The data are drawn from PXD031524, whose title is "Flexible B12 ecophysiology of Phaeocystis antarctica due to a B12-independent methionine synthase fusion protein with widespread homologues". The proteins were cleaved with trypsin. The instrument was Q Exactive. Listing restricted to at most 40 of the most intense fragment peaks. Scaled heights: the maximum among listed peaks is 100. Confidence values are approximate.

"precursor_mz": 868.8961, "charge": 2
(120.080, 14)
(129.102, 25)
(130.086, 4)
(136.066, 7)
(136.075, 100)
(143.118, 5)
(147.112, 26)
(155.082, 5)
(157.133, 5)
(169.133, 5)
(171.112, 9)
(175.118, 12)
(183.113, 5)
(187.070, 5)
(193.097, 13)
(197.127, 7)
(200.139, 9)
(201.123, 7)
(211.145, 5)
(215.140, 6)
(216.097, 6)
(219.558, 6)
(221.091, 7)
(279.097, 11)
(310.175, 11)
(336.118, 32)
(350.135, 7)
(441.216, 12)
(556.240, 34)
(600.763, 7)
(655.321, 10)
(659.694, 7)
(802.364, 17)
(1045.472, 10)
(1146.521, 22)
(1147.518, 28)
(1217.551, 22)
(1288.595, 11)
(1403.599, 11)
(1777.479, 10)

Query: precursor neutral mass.
Neutral mass: 1735.778 Da; formula: (m/z − 1.00728) × 2.

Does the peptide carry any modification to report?
Modifications to report: none.

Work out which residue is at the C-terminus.
Lysine (K).

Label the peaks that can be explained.
120.080 imm(F), 129.102 y1-H2O, 130.086 y1-NH3, 136.075 imm(Y), 143.118 a2, 147.112 y1, 171.112 b2, 187.070 internal DA, 193.097 internal GY-CO, 216.097 internal TN, 221.091 internal GY, 279.097 internal YD, 310.175 y2, 336.118 internal GYD, 350.135 internal YDA, 441.216 y3, 556.240 y4, 600.763 y10-NH3^2+, 655.321 y5, 1045.472 y8, 1146.521 y9, 1147.518 y9 isotope, 1217.551 y10, 1288.595 y11, 1403.599 y12

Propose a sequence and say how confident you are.
IGYDAATNEFVDMYK
Reliability: near certain

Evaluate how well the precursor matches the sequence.
Theory gives m/z 868.8954; the error is then +0.8 ppm.

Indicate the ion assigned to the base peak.
Identity of m/z 136.075: imm(Y) - the immonium ion of tyrosine.

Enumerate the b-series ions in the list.
b2.